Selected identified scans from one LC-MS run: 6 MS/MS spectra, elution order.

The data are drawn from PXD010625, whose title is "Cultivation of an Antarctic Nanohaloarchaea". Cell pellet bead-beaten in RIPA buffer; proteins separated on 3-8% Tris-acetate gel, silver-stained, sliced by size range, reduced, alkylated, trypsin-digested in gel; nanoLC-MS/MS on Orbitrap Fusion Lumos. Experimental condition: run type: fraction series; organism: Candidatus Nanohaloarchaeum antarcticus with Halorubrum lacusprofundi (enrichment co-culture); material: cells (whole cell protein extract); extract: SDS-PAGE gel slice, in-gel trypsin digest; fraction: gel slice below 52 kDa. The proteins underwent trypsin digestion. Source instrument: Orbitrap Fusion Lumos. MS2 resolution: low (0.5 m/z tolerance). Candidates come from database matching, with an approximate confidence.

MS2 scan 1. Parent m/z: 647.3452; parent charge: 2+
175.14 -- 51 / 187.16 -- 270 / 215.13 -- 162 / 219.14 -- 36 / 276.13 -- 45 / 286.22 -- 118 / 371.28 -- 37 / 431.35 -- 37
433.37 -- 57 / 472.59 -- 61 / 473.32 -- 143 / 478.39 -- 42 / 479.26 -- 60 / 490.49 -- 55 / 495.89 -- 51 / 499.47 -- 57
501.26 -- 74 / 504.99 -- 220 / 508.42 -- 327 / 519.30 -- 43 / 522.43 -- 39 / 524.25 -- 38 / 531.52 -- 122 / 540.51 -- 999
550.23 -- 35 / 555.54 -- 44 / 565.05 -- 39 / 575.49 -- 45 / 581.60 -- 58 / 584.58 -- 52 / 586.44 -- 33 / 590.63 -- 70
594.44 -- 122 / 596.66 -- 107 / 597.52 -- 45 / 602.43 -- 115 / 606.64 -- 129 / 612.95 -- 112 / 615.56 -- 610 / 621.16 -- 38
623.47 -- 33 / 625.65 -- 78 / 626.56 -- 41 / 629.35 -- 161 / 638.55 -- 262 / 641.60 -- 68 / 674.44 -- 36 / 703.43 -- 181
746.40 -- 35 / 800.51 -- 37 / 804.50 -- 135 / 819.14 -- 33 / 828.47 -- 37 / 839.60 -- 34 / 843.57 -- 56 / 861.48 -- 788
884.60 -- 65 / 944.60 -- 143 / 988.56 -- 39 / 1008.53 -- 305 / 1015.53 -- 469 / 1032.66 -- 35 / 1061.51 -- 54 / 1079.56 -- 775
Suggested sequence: TIAM(ox)GTTEGLKR, probability 99%
Modifications: oxidation on M4
Order taken from the database: T1-I2, G9-K11
Explained peaks: [(175.14, "y1"), (187.16, "a2"), (215.13, "b2"), (286.22, "b3"), (431.35, "y8^2"), (433.37, "b4"), (473.32, "y4"), (504.99, "y9^2"), (531.52, "y10-18^2"), (540.51, "y10^2"), (602.43, "y5"), (638.55, "precursor-18^2"), (674.44, "b7-18"), (703.43, "y6"), (804.50, "y7"), (843.57, "y8-18"), (861.48, "y8"), (1008.53, "y9"), (1061.51, "y10-18"), (1079.56, "y10")]

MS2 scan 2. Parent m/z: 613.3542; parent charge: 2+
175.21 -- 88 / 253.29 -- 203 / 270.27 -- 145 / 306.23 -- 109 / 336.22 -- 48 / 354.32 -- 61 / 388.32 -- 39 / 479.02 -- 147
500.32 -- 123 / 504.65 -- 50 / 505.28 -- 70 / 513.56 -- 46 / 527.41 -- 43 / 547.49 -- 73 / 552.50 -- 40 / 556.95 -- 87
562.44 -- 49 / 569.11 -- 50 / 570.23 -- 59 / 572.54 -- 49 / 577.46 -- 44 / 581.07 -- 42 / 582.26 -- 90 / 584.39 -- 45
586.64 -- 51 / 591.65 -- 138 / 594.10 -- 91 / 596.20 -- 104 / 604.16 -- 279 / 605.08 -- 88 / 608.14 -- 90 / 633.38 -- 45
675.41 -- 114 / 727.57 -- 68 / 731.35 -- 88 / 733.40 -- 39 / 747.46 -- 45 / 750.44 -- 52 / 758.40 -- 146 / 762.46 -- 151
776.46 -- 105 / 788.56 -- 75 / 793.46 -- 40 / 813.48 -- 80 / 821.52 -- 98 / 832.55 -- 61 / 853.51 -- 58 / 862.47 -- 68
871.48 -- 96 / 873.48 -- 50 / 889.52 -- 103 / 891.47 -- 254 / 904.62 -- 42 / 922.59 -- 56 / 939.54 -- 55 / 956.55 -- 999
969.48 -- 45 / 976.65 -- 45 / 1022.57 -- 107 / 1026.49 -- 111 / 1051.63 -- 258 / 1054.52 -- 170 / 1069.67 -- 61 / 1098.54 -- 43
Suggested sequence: LRPALQAATER, probability 99%
Modifications: none
Order taken from the database: P3-A4, Q6-A7
Explained peaks: [(175.21, "y1"), (253.29, "b2-17"), (270.27, "b2"), (479.02, "y9^2"), (556.95, "y10^2"), (675.41, "y6"), (733.40, "b7-17"), (750.44, "b7"), (788.56, "y7"), (821.52, "b8"), (904.62, "b9-18"), (922.59, "b9"), (939.54, "y9-17"), (956.55, "y9"), (1051.63, "b10")]

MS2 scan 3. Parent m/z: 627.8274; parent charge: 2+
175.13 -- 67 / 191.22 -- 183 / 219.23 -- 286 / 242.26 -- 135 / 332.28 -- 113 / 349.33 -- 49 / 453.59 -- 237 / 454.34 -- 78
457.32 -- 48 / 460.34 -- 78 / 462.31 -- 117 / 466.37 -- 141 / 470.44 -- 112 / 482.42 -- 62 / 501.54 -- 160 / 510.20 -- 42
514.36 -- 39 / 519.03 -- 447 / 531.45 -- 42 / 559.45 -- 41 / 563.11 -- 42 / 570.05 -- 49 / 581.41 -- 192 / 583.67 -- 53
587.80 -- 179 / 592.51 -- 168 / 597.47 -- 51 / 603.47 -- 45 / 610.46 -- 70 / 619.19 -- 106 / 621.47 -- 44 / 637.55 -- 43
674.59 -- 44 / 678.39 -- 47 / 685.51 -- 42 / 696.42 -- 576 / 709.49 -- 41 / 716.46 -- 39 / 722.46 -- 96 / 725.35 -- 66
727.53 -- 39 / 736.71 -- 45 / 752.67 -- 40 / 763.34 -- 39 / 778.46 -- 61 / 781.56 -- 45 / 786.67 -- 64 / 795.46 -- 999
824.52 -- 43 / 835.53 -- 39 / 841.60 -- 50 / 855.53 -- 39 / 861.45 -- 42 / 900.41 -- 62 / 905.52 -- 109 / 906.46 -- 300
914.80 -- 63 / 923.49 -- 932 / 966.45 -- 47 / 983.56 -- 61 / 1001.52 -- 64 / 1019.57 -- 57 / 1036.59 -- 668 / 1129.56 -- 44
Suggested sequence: AFLQVDDYKR, probability 99%
Modifications: none
Order taken from the database: Y8-K9
Explained peaks: [(175.13, "y1"), (191.22, "a2"), (219.23, "b2"), (332.28, "b3"), (453.59, "y7-18^2"), (460.34, "b4"), (462.31, "y7^2"), (466.37, "y3"), (519.03, "y8^2"), (531.45, "a5"), (559.45, "b5"), (581.41, "y4"), (592.51, "y9^2"), (619.19, "precursor-18^2"), (678.39, "y5-18"), (696.42, "y5"), (778.46, "y6-17"), (795.46, "y6"), (905.52, "y7-18"), (906.46, "y7-17"), (923.49, "y7"), (1019.57, "y8-17"), (1036.59, "y8")]

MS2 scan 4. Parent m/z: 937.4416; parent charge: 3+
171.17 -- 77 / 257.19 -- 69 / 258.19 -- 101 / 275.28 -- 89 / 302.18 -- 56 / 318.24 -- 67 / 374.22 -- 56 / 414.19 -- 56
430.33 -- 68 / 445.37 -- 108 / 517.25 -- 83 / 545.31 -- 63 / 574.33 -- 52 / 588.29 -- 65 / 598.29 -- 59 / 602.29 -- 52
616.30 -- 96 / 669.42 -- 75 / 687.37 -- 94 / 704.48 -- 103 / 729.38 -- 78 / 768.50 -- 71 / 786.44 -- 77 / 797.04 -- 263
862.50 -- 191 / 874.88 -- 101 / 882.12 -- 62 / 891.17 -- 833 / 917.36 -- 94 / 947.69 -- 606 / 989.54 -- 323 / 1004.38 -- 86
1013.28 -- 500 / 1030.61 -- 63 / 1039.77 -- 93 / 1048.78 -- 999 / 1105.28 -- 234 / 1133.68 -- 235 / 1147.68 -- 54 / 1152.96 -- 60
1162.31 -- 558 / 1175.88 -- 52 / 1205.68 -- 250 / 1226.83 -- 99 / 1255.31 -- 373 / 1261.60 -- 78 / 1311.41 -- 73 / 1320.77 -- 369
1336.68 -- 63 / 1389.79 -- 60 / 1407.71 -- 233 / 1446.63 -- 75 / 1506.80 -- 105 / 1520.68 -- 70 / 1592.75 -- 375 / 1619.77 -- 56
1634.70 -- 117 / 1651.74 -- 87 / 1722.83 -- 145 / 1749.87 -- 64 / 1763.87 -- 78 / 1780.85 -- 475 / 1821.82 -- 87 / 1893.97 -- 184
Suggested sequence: AVMGEGGIAMIGMGQSDTDSRATEAVQK, probability 99%
Modifications: none
Order taken from the database: A1-V2, G14-Q15, S16-D17, T18-D19, S20-T23, Q27-K28
Explained peaks: [(171.17, "b2"), (257.19, "y2-18"), (258.19, "y2-17"), (275.28, "y2"), (302.18, "b3"), (374.22, "y3"), (445.37, "y4"), (517.25, "a6"), (545.31, "b6"), (574.33, "y5"), (602.29, "b7"), (687.37, "a8"), (704.48, "y13^2"), (729.38, "y7-17"), (786.44, "b9"), (797.04, "y15^2"), (862.50, "y16^2"), (874.88, "y26-18^3"), (882.12, "y17-18^2"), (891.17, "y17^2"), (917.36, "b10"), (947.69, "y18^2"), (989.54, "y9"), (1013.28, "y19^2"), (1030.61, "b11"), (1039.77, "y20-18^2"), (1048.78, "y20^2"), (1105.28, "y21^2"), (1133.68, "y22^2"), (1162.31, "y23^2"), (1205.68, "y11"), (1226.83, "y24^2"), (1255.31, "y25^2"), (1320.77, "y12 or y26^2"), (1389.79, "y13-18"), (1407.71, "y13"), (1592.75, "y15"), (1763.87, "y17-17"), (1780.85, "y17"), (1821.82, "b19"), (1893.97, "y18")]

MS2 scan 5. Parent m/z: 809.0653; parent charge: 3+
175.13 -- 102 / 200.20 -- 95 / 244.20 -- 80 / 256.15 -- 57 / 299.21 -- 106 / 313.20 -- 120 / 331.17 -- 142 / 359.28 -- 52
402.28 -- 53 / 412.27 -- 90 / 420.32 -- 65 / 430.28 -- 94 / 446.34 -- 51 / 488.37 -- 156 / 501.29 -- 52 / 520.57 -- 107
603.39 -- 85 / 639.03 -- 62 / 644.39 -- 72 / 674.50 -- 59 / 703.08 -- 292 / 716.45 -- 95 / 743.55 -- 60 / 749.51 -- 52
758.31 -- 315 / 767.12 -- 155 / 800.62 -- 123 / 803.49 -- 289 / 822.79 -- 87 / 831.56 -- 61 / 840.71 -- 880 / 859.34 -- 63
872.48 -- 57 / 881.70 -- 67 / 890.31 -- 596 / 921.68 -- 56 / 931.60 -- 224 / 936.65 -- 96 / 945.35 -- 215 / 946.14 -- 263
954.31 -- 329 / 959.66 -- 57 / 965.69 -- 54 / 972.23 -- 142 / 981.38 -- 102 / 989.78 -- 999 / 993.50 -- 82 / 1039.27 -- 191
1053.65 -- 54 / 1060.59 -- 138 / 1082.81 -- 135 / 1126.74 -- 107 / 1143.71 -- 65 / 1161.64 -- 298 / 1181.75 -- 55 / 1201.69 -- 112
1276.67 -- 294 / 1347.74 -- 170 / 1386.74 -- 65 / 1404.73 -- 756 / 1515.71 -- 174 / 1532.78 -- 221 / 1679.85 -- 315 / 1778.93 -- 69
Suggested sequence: SSSSVAQVFQGADTEKSLDELAR, probability 99%
Modifications: none
Order taken from the database: L21-R23
Explained peaks: [(175.13, "y1 or b2"), (244.20, "b3-18"), (331.17, "b4-18"), (359.28, "y3"), (402.28, "y7^2"), (430.28, "b5-18"), (488.37, "y4"), (501.29, "b6-18"), (603.39, "y5"), (639.03, "y11^2"), (703.08, "y13^2"), (716.45, "y6"), (767.12, "y14^2"), (803.49, "y7"), (831.56, "y15-18^2"), (840.71, "y15^2"), (890.31, "y16^2"), (931.60, "y8"), (954.31, "y17^2"), (989.78, "y18^2"), (993.50, "a10"), (1039.27, "y19^2"), (1060.59, "y9"), (1082.81, "y20^2"), (1143.71, "y10-18"), (1161.64, "y10"), (1276.67, "y11"), (1347.74, "y12"), (1386.74, "y13-18"), (1404.73, "y13"), (1515.71, "y14-17"), (1532.78, "y14"), (1679.85, "y15"), (1778.93, "y16")]

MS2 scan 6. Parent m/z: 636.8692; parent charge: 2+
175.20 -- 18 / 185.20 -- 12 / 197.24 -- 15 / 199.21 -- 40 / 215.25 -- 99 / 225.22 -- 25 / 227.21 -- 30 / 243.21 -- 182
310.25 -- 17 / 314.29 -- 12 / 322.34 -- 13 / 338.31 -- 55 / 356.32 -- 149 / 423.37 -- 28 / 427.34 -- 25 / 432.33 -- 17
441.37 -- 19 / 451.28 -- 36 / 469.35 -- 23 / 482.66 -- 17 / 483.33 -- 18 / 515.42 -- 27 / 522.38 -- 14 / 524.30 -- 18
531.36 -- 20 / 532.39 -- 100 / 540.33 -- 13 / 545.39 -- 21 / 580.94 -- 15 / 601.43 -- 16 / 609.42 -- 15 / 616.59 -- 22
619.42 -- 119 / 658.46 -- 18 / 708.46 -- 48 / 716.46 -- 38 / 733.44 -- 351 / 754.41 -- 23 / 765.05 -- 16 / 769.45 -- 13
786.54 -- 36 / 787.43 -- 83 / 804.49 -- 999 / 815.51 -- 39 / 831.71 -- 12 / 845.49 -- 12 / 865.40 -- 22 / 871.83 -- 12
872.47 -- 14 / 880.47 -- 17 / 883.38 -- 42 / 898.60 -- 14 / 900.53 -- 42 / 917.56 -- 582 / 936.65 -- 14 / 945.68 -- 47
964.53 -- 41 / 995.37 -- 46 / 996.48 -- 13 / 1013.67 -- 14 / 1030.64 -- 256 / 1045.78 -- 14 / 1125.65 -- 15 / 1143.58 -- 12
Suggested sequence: ELLIANSPIFR, probability 99%
Modifications: none
Order taken from the database: E1-L2, P8-F10
Explained peaks: [(175.20, "y1"), (215.25, "a2"), (225.22, "b2-18"), (243.21, "b2"), (338.31, "b3-18"), (356.32, "b3"), (451.28, "b4-18"), (469.35, "b4"), (515.42, "y4-17"), (532.39, "y4"), (619.42, "y5"), (716.46, "y6-17"), (733.44, "y6"), (786.54, "y7-18"), (787.43, "y7-17"), (804.49, "y7"), (900.53, "y8-17"), (917.56, "y8"), (1030.64, "y9")]